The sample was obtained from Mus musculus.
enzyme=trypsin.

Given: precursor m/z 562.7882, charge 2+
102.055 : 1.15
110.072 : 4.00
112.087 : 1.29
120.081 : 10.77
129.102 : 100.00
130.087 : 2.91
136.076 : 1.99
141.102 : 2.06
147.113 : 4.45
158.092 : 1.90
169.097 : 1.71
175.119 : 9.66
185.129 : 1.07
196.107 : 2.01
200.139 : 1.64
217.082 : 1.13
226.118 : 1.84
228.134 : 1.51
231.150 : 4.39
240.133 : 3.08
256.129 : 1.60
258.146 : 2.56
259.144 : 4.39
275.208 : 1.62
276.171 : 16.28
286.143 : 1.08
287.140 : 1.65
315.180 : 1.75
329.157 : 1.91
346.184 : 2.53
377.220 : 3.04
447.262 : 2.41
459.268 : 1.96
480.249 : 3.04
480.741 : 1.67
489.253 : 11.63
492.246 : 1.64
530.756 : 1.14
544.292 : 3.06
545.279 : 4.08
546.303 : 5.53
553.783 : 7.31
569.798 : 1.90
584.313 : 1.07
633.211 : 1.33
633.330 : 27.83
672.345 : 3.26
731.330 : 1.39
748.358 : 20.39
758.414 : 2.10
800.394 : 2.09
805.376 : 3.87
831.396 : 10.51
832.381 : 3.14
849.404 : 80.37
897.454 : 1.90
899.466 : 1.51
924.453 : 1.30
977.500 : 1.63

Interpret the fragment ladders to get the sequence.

Precursor (2+) at m/z 562.7882: neutral mass 1123.562 Da.

y series | from C-terminus | start H2O + H+ (19.018):
y1 175.119: +156.101 = R
y3 346.184: +171.065 = tentatively G + N, order unknown
y4 459.268: +113.084 = L/I
y5 546.303: +87.035 = S
y6 633.330: +87.027 = S
y7 748.358: +115.028 = D
y8 849.404: +101.046 = T
y9 977.500: +128.096 = K
From the final y ion to the whole peptide (MH+): 147.07 = F

Starting from a proton (1.007), the b series reads from the N-terminus:
b2 276.171: +275.164 = tentatively F + K, order unknown
b3 377.220: +101.049 = T
b4 492.246: +115.026 = D

Reading, N- to C-terminus: FKTDSSL[gap 171.065]R (unresolved stretches are given as masses). Leu and Ile weigh the same, so both are written L.

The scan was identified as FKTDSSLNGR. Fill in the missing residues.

NG accounts for the 171.065 gap (calc. 171.064).
Total: 1123.562 Da calculated, 1123.562 Da from the precursor.

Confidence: 99%
Peak annotations: 112.09 imm(R-NH3); 120.08 imm(F); 158.09 y1-NH3+; 175.12 y1+; 200.14 internal LN-CO; 217.08 internal TD; 228.13 internal LN; 259.14 b2-NH3+; 276.17 b2+; 329.16 y3-NH3+; 346.18 y3+; 377.22 b3+; 459.27 y4+; 480.25 y9-H2O++; 480.74 y9-NH3++; 489.25 y9++; 492.25 b4+; 546.30 y5+; 553.78 p-H2O++; 633.33 y6+; 731.33 y7-NH3+; 748.36 y7+; 831.40 y8-H2O+; 832.38 y8-NH3+; 849.40 y8+; 977.50 y9+